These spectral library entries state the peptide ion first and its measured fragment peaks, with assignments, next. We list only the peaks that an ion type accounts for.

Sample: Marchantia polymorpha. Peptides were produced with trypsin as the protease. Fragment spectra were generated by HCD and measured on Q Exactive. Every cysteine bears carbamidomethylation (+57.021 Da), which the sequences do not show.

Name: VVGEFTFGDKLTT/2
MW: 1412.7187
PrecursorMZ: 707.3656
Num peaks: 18
102.056 165 y1-H2O
120.066 111 y1
120.081 588 F immonium
171.150 999 a2
199.144 414 b2
203.103 124 y2-H2O
221.114 112 y2
256.166 158 b3
286.142 90 int(VGE)
334.142 70 int(GEF)
357.215 81 a4
385.207 103 b4
763.386 95 y7-H2O
882.440 130 y8
1011.508 68 y9-H2O
1029.514 73 y9
1215.581 110 y11
1216.576 122 y11+i
Match confidence: confident

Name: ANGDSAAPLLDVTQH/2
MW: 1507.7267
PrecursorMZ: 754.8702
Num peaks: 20
101.071 154 Q immonium
110.072 95 H immonium
156.077 333 y1
169.061 97 b2-NH3
186.088 260 b2
267.109 85 y2-NH3
341.111 113 b4-NH3
358.137 100 b4
385.185 231 y3
428.142 168 b5-NH3
439.258 128 int(PLLD)
484.255 144 y4
499.180 351 b6-NH3
538.325 78 int(PLLDV)
570.217 150 b7-NH3
599.276 154 y5
712.360 131 y6
922.503 999 y8
993.541 318 y9
1064.569 90 y10
Match confidence: confident